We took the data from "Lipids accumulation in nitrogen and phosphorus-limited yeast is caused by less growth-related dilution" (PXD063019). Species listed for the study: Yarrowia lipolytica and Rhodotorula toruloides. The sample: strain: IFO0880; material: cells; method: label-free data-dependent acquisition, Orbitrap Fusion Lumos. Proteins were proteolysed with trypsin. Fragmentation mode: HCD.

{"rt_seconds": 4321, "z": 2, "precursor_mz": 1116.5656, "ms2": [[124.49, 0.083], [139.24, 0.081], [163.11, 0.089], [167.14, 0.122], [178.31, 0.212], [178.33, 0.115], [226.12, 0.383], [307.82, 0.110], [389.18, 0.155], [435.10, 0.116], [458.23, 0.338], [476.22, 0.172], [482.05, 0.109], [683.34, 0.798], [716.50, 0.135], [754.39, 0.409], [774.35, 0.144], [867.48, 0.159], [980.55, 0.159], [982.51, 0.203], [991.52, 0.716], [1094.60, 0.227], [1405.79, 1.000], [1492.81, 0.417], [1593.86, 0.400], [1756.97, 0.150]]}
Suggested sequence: YSPQYTSPTLNLLAPQPGER (confidence 99%)
Modifications: none
Explained intensity: 79%
Bonds covered: 11 of 19
Protein: Cyclopropane-fatty-acyl-phospholipid synthase (FGENESH: predicted gene_4.199, A0A0K3CDA0)
Species: Rhodotorula toruloides
Neutral mass: 2231.117 Da
Termini: one end was not made by the enzyme
Residues whose order the peaks leave open: Y1-S2, P3-Q4, P8-L10, P15-Q16, P17-R20
Fragment annotation: {"y4": 458.23, "y6": 683.34, "y7": 754.39, "y8": 867.48, "y9": 980.55, "y10": 1094.60, "y13": 1405.79, "y14": 1492.81, "y15": 1593.86, "y18 2+": 991.52, "b4": 476.22, "y18-H2O 2+": 982.51, "PQ internal": 226.12, "PQY internal": 389.18}